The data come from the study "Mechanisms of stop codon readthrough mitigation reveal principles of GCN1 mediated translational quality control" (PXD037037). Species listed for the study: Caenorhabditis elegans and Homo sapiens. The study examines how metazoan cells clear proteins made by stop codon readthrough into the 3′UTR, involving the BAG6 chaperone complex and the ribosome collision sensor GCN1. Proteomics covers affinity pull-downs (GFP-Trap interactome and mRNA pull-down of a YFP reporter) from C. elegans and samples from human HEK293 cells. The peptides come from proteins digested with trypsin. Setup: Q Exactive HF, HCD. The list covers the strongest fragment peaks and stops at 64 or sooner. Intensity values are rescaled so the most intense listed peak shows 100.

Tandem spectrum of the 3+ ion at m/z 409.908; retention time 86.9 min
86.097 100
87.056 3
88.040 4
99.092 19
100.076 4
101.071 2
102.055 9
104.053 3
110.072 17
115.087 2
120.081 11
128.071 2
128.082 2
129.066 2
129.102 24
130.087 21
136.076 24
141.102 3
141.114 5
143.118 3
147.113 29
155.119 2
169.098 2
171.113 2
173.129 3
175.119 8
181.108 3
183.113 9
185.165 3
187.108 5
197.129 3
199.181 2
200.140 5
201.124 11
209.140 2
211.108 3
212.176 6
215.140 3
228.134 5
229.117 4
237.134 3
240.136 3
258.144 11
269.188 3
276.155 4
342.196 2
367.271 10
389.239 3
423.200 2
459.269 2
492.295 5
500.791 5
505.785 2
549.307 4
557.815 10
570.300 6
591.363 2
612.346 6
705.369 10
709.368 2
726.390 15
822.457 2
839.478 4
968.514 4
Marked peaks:
147.113,y_1
276.155,y_2
389.239,y_3
500.791,y_8^2
557.815,y_9^2
228.134,b_2
839.478,b_7
129.102,y_1-18
130.087,y_1-17
258.144,y_2-18
549.307,y_9-17^2
211.108,b_2-17
822.457,b_7-17
200.140,a_2
201.124,int(DL-28)
229.117,int(DL)
86.097,immonium L/I
87.056,immonium N
88.040,immonium D
102.055,immonium E
ID: LNIRLNDLEK 0.99
Modified residues: none
Molecular formula: C53H94N16O17
Calculated mass: 1226.6983 Da
Share of listed intensity explained: 53%
Bonds covered: 5 of 9
Protein match: Ribosomal Protein, Small subunit (rps-15a, O17218)
Protein positions: 79-88
Species: Caenorhabditis elegans
Precursor neutral mass: 1226.702 Da